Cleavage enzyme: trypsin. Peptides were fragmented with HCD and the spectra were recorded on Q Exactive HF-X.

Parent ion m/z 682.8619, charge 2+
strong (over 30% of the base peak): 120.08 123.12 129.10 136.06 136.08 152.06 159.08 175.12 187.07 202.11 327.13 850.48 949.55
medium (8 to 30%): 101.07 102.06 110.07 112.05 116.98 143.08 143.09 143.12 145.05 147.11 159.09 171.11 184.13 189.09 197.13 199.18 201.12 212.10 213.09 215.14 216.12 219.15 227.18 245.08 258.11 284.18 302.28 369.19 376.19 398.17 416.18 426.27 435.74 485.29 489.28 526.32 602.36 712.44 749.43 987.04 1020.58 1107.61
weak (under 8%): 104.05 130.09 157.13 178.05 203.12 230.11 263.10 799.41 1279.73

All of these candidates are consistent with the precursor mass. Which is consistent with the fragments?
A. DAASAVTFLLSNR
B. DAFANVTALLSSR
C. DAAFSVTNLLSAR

A - DAASAVTFLLSNR.

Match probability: 99%
Interpreted peaks:
y1 +R 175.12
y3 +SN 376.19
y4 +L 489.28
y5 +L 602.36
y6 +F 749.43
y7 +T 850.48
y8 +V 949.55
y9 +A 1020.58
y10 +S 1107.61
b2 +DA 187.07
b3 +A 258.11
b5 +SA 416.18
b4-H2O 327.13
b5-H2O 398.17
a2 159.08
a3 230.11
int. AA 143.08
int. AV-CO 143.12
int. AV 171.11
int. LL-CO 199.18
int. VT 201.12
int. LL 227.18
Imm-F 120.08